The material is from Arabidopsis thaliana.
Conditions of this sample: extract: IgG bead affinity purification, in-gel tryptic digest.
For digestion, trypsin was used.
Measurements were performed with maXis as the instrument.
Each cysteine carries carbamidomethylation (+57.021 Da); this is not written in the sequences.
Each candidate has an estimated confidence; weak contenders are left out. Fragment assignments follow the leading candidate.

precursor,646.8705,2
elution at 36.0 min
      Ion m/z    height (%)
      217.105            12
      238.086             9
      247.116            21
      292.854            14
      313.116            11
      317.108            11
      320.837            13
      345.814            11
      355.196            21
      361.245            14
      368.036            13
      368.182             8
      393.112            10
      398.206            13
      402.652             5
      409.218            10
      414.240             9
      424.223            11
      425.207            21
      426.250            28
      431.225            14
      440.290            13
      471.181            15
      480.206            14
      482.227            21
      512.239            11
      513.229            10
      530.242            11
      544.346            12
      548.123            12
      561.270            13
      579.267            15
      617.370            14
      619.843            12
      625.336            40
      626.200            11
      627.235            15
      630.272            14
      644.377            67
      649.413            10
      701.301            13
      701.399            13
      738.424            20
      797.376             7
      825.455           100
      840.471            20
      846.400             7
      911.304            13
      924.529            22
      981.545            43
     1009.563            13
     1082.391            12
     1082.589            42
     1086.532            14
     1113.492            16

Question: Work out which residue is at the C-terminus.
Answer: R = arginine.

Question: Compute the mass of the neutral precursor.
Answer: 1291.726 Da, from (m/z − 1.00728) × 2.

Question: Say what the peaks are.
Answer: 426.250 y4; 625.336 y6 +AQ; 738.424 y7 +I; 825.455 y8 +S; 924.529 y9 +V; 981.545 y10 +G; 1082.589 y11 +T; 409.218 y4-NH3; 355.196 int. PTGV

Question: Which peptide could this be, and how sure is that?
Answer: IPTGVSIAQPGPR [high]

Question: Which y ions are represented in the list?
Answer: y4, y6, y7, y8, y9, y10 and y11.

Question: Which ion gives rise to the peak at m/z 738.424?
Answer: m/z 738.424 is labelled y7, which refers to the last 7 residues (IAQPGPR), charge 1+.

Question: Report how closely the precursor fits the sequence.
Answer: Theoretical m/z = 646.8697, thus error = +1.2 ppm.